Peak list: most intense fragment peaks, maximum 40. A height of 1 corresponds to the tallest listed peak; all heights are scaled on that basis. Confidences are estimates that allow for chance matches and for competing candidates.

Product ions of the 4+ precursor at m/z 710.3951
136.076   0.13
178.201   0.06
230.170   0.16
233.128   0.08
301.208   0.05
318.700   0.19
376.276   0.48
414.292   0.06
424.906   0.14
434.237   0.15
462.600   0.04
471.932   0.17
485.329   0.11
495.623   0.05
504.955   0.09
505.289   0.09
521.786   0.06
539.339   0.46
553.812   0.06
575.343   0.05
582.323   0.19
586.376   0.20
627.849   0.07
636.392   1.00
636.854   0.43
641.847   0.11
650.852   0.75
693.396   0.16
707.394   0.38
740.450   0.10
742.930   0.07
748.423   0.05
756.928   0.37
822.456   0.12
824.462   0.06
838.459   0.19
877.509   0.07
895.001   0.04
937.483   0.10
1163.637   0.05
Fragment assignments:
136.076: Imm-Y
230.170: whole tag
301.208: b1
318.700: y3^2
376.276: y1
414.292: b2
434.237: b11^3
471.932: b12^3
485.329: b3
504.955: b13^3
505.289: b13^3+i
539.339: y2
553.812: b9^2
582.323: b10^2
586.376: b4
636.392: y3
641.847: b11-18^2
650.852: b11^2
707.394: b12^2
740.450: b6
756.928: b13^2
822.456: y5
838.459: b14^2
877.509: b7
895.001: b15^2
937.483: y6
1163.637: b10
Leading candidate: [+229.1629]-ALATPGHTQGHLVYLLDGEPYK[+229.1629]
Estimated probability: 99%
Lower-ranked matches: none close
PTMs: a TMT 6/10/11-plex tag on the N-terminus and a TMT 6/10/11-plex tag on K22
Chemical formula: C125[13C]8H206N30[15N]2O36
Monoisotopic mass: 2837.5482 Da
Error: +1.1 ppm
Cleavages seen: 18 of 21
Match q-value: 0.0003
Protein: Probable thioesterase PNKD (Pnkd, Q69ZP3)
Residues: 223-244
Species: Mus musculus
Stretches of unproven order: P5-G6, T8-Q9, G18-E19

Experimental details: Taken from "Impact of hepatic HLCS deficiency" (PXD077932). The sample was prepared from Mus musculus. Experimental condition: run type: fraction series; material: liver; genotype: Hlcs floxed; time: 24 h fasted; tmt mix: eGFP-injected control and iCre-injected Hlcs liver knockout; fraction: 8. Protein digestion was performed with trypsin. Acquisition: HCD on Orbitrap Fusion Lumos.